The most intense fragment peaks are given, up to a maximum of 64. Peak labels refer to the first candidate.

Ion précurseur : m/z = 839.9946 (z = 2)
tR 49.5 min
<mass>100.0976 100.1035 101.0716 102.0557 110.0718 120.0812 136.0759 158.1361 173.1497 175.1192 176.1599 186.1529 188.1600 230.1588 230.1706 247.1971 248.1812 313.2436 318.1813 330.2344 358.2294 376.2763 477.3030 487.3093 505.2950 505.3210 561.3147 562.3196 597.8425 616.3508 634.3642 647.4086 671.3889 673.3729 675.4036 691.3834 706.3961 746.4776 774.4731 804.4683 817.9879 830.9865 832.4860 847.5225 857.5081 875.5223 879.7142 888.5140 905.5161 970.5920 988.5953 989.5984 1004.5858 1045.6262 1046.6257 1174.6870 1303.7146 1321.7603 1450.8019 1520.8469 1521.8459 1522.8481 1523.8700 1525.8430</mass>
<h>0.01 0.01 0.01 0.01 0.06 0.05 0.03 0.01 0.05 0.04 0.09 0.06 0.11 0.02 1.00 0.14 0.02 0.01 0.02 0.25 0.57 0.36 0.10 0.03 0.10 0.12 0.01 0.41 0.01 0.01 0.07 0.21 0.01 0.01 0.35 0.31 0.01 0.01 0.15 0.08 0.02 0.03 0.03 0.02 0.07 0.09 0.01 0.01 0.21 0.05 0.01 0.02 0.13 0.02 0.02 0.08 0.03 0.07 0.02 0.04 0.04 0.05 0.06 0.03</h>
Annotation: 101.0716 [immonium Q]; 102.0557 [immonium E]; 120.0812 [immonium F]; 230.1706 [cleaved tag]; 318.1813 [internal FGI]; 330.2344 [a1]; 358.2294 [b1]; 376.2763 [y1]; 477.3030 [a2]; 487.3093 [y2-H2O]; 505.2950 [b2]; 505.3210 [y2]; 562.3196 [b3]; 616.3508 [y3-H2O]; 634.3642 [y3]; 647.4086 [a4]; 673.3729 [y4-H2O]; 675.4036 [b4]; 691.3834 [y4]; 746.4776 [a5]; 774.4731 [b5]; 804.4683 [y5]; 830.9865 [precursor-H2O++]; 847.5225 [a6]; 857.5081 [b6-H2O]; 875.5223 [b6]; 905.5161 [y6]; 970.5920 [b7-H2O]; 1004.5858 [y7]; 1045.6262 [b8]; 1046.6257 [b8 isotope]; 1303.7146 [b10]; 1321.7603 [y10]
Candidates: {"[TMT6plex]-QFGIVTIGEEK[TMT6plex]": "99%"}
Molecular formula: C71[13C]8H129N15[15N]2O22; Intensity explained: 81%; Bond coverage: 10 of 10; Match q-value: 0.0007; Species: Mus musculus; Residues whose order the peaks leave open: none

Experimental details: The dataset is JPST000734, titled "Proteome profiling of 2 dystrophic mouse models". The sample originates from Mus musculus. The sample: strain: C57BL/6 background; material: tibialis anterior muscle; health: mixed: healthy and Duchenne muscular dystrophy models; time: 80 weeks of age; multiplexed genotypes: wild type, mdx, mdx52 (3 mice each); fraction: IEF fraction 60. The peptides result from digestion with trypsin. Note that the data were acquired on Q Exactive with HCD fragmentation.